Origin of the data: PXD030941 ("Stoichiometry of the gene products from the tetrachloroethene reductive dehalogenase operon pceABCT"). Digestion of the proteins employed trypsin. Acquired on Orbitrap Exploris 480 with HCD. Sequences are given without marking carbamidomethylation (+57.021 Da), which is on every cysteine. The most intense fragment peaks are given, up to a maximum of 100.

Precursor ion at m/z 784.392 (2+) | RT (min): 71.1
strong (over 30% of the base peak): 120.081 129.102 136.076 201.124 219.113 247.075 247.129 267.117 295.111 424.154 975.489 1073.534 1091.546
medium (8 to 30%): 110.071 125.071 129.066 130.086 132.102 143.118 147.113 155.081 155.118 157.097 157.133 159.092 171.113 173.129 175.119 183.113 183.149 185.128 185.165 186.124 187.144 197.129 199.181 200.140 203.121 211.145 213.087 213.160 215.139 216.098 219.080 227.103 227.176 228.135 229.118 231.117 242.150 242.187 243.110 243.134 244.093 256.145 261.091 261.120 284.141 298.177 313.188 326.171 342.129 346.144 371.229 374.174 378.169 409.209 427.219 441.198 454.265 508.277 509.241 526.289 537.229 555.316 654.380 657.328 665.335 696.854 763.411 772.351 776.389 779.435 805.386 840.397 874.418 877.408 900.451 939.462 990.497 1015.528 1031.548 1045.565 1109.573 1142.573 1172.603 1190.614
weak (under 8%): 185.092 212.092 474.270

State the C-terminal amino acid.
The residue is leucine or isoleucine (L/I).

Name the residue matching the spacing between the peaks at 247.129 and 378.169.
The gap equals 131.040 and corresponds to methionine (M), which has a residue mass of 131.040.

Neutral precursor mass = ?
Neutral mass = 2 × (m/z − 1.00728) = 1566.769 Da.

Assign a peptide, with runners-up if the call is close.
- YMELKPDITVMDI 99%

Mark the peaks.
132.102 y1; 136.076 imm Y; 229.118 y2-H2O; 247.129 y2; 267.117 a2; 295.111 b2; 326.171 int PDI; 346.144 int VMD; 371.229 int ELK; 374.174 int MEL; 378.169 y3; 424.154 b3; 427.219 int PDIT; 454.265 int LKPD; 526.289 int PDITV; 657.328 int PDITVM; 665.335 b5; 877.408 b7; 990.497 b8; 1031.548 y9; 1073.534 b9-H2O; 1091.546 b9; 1172.603 b10-H2O; 1190.614 b10

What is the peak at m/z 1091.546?
The ion observed at m/z 1091.546 is b9. It represents the first 9 residues (YMELKPDIT), charge 1+.

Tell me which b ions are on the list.
b2, b3, b5, b7, b8, b9 and b10.

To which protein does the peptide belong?
Stage 0 sporulation protein A homolog (GQ588_11590, A0A857DIX4), residues 43 to 55.